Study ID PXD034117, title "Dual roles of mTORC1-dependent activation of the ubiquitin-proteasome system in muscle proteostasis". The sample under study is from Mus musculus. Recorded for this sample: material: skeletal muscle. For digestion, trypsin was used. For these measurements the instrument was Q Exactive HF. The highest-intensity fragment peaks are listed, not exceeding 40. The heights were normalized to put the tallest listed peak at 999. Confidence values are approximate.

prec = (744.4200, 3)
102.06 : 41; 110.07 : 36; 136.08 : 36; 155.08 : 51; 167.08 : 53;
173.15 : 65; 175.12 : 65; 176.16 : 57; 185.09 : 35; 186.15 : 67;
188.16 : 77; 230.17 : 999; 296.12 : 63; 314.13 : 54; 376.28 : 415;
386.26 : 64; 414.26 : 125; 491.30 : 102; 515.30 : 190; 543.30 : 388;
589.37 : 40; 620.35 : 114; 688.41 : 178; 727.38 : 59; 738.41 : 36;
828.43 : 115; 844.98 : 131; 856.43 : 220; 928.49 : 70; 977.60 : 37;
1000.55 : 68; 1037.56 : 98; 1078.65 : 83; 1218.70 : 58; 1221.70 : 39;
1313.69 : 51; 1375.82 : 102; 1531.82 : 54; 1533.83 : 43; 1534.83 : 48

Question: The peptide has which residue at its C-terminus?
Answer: The residue is lysine (K).

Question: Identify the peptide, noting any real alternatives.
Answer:
1) [TMT6plex]-PSEPSEPTVTK[TMT6plex]EDK[TMT6plex], probability 99%

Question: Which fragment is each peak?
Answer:
  102.06 immonium E
  167.08 int PS-H2O
  185.09 int PS
  230.17 tag ion
  296.12 int SEP-H2O
  314.13 int SEP
  376.28 y1
  386.26 a2
  414.26 b2
  491.30 y2
  515.30 a3
  543.30 b3
  589.37 y6 2+
  620.35 y3
  688.41 y8 2+
  727.38 b5
  738.41 parent-H2O 3+
  828.43 a6
  844.98 y11 2+
  856.43 b6
  928.49 b13 2+
  977.60 y4
  1078.65 y5
  1375.82 y8

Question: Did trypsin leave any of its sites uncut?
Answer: Yes; the enzyme missed 1, after K11.

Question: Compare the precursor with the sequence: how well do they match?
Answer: The expected m/z is 744.4173, making the error +3.6 ppm.

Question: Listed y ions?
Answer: y1, y2, y3, y4, y5, y6, y8 and y11.